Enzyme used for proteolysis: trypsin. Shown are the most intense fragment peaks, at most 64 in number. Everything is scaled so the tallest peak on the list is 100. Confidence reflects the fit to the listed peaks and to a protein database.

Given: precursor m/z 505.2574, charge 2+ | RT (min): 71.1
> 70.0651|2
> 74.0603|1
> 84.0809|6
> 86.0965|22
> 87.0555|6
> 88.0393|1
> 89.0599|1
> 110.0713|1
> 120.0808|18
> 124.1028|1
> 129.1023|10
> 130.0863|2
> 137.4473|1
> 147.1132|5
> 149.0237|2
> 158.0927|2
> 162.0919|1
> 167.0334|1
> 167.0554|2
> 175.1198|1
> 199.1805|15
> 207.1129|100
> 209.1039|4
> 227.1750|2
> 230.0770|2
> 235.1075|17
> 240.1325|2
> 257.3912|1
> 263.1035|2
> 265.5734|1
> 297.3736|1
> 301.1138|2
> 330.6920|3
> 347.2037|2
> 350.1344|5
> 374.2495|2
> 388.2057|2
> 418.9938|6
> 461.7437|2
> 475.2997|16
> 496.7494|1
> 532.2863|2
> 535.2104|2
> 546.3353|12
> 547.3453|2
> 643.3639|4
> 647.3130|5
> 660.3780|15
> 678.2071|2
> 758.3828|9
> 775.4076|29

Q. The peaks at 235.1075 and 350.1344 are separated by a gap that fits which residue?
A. gap=115.0269; residue=aspartate (D); residue mass=115.0269

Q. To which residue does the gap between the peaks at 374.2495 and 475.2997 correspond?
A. Delta = 101.0502; match: threonine (T) (residue mass 101.0477).

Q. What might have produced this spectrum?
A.
- SFDNATARK	0.99

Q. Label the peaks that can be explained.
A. {"y1": 147.1132, "y3": 374.2495, "y4": 475.2997, "y5": 546.3353, "y6": 660.3780, "y6^2+": 330.6920, "y7": 775.4076, "y7^2+": 388.2057, "y8^2+": 461.7437, "b2": 235.1075, "b3": 350.1344, "b5": 535.2104, "y1-H2O": 129.1023, "y1-NH3": 130.0863, "y7-NH3": 758.3828, "a2": 207.1129, "prec-NH3^2+": 496.7494, "int. DN": 230.0770, "int. FD": 263.1035, "int. DNA": 301.1138, "immonium T": 74.0603, "immonium K-NH3": 84.0809, "immonium N": 87.0555, "immonium D": 88.0393, "immonium F": 120.0808}